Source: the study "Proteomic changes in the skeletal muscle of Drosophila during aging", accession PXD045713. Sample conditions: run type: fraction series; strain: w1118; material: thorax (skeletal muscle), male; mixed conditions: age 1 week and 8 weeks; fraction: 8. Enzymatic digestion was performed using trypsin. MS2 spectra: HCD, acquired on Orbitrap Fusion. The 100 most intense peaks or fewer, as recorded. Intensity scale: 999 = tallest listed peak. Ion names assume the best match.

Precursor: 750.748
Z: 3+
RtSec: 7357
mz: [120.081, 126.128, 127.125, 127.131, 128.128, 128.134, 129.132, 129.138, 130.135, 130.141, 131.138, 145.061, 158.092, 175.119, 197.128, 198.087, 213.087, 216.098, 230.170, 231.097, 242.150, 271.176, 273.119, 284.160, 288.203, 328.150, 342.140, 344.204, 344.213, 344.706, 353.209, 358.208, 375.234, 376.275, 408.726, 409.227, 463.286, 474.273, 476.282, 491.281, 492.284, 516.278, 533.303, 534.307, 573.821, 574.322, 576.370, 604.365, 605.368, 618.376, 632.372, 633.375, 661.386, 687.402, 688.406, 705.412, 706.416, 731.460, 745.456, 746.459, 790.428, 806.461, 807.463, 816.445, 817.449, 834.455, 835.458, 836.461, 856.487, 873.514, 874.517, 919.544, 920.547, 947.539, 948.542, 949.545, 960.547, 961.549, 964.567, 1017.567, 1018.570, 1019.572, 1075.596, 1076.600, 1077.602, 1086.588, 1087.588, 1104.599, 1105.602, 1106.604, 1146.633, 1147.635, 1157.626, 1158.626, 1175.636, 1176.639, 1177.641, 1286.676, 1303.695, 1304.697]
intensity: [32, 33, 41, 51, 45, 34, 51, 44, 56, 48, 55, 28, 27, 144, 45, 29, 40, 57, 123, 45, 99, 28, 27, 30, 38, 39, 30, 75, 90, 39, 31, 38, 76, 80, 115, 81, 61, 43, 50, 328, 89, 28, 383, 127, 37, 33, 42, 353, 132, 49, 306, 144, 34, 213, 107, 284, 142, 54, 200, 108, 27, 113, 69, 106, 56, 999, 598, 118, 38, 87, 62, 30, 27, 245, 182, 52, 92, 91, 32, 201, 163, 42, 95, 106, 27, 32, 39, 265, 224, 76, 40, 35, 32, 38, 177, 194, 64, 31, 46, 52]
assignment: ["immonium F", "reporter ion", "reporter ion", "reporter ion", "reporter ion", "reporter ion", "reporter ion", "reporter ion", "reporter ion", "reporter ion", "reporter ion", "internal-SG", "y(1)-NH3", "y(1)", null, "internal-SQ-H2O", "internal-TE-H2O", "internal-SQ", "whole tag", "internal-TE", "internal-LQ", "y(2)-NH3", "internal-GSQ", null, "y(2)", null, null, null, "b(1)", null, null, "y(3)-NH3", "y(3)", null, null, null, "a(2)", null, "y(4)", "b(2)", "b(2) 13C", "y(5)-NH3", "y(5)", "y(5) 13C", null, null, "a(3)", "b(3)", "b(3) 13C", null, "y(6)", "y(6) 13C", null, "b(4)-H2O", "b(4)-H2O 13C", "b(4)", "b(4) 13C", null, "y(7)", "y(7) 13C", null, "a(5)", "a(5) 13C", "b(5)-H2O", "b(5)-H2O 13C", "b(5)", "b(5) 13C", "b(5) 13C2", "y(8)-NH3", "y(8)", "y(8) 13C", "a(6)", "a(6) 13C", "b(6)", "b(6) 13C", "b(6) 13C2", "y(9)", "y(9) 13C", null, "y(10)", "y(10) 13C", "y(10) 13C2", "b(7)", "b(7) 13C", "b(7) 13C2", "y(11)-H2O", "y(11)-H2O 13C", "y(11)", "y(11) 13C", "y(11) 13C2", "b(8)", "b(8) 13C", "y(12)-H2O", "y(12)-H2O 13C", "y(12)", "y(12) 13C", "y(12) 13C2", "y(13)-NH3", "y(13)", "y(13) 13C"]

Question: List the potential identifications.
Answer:
1. [+229.1629]-NFLTELQASGSQLVGTSLR - 99%

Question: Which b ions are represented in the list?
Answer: b1, b2, b3, b4, b5, b6, b7 and b8.